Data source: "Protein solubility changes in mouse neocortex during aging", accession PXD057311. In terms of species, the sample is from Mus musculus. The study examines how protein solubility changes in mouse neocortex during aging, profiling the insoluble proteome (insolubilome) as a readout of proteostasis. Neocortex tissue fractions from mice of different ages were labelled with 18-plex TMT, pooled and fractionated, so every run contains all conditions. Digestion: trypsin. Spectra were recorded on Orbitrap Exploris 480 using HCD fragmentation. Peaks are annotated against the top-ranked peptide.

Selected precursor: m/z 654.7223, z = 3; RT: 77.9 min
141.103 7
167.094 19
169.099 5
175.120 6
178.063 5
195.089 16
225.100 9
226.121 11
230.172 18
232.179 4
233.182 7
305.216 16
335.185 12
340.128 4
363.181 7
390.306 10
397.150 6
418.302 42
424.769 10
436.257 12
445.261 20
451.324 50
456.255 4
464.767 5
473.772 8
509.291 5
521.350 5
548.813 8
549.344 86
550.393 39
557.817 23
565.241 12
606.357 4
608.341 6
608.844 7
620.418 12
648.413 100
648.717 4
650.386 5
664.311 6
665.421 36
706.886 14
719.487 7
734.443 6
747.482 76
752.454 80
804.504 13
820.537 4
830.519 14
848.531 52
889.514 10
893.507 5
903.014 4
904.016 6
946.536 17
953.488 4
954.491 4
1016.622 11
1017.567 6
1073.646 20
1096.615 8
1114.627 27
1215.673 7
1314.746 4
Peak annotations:
451.324 y1
550.393 y2
665.421 y3
752.454 y4
889.514 y5
445.261 y5++
946.536 y6
473.772 y6++
1017.567 y7
509.291 y7++
1114.627 y8
557.817 y8++
1215.673 y9
608.341 y9++
1314.746 y10
418.302 b1
549.344 b2
648.413 b3
747.482 b4
848.531 b5
1016.622 b7
1073.646 b8
706.886 b11++
734.443 y4-H2O
436.257 y5-H2O++
464.767 y6-H2O++
1096.615 y8-H2O
548.813 y8-H2O++
830.519 b5-H2O
390.306 a1
521.350 a2
620.418 a3
719.487 a4
820.537 a5
648.717 precursor-H2O+++
141.103 internal PA-CO
167.094 internal GH-CO
169.099 internal PA
195.089 internal GH
225.100 internal HS
226.121 internal PAG
340.128 internal HSD
363.181 internal PAGH
397.150 internal GHSD
565.241 internal PAGHSD
305.216 intact tag
608.844 y9++ isotope
Peptide call: [TMTpro]-LMVVTPAGHSDVK[TMTpro]
Confidence: confident, 99%
Runners-up: -
Modified residues: a TMTpro tag on the N-terminus and a TMTpro tag on K13
Formula: C75[13C]14H150N18[15N]4O24S
Calculated monoisotopic mass: 1961.1265 Da
Share of listed intensity explained: 89%
Bonds covered: 12 of 12
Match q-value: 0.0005
From protein: General transcription factor IIH subunit 4 (Gtf2h4, O70422)
Protein positions: 441-453